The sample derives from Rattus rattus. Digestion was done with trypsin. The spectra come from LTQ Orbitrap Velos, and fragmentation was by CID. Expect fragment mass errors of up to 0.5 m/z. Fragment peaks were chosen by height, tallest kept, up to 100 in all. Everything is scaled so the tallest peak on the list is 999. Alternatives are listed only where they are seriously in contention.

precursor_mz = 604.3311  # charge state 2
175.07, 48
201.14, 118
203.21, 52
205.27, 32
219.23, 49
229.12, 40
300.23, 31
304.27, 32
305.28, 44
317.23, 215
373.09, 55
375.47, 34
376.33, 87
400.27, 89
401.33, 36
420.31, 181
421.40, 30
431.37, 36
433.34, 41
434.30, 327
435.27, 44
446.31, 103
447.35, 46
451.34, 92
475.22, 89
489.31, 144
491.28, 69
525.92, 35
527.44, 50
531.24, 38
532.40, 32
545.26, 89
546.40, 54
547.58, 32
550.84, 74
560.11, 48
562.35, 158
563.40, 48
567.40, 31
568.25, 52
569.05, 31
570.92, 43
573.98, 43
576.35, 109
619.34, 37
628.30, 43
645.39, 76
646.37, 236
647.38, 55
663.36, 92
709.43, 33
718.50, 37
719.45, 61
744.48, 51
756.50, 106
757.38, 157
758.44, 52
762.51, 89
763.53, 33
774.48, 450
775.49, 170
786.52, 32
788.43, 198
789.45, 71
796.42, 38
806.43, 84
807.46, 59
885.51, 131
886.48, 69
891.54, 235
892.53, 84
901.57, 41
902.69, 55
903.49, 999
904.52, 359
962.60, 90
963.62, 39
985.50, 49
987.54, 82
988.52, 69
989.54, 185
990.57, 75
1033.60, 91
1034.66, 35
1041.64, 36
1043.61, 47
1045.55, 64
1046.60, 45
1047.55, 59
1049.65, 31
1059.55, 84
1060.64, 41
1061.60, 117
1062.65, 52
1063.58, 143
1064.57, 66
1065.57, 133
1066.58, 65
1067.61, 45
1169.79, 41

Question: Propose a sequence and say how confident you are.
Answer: [iTRAQ8plex]-EQTVEAAR (secure, 99%)

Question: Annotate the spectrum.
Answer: 175.07 [y1], 229.12 [y2-NH3], 300.23 [y3-NH3], 317.23 [y3], 434.30 [b1], 435.27 [b1 iso1], 446.31 [y4], 545.26 [y5 or b2-NH3], 562.35 [b2], 563.40 [b2 iso1], 628.30 [y6-H2O], 645.39 [b3-H2O], 646.37 [y6 or b3-NH3], 663.36 [b3], 744.48 [b4-H2O], 756.50 [y7-H2O], 757.38 [y7-NH3], 758.44 [y7-NH3 iso1], 762.51 [b4], 763.53 [b4 iso1], 774.48 [y7], 775.49 [y7 iso1], 891.54 [b5], 892.53 [b5 iso1], 962.60 [b6], 963.62 [b6 iso1], 1033.60 [b7], 1034.66 [b7 iso1]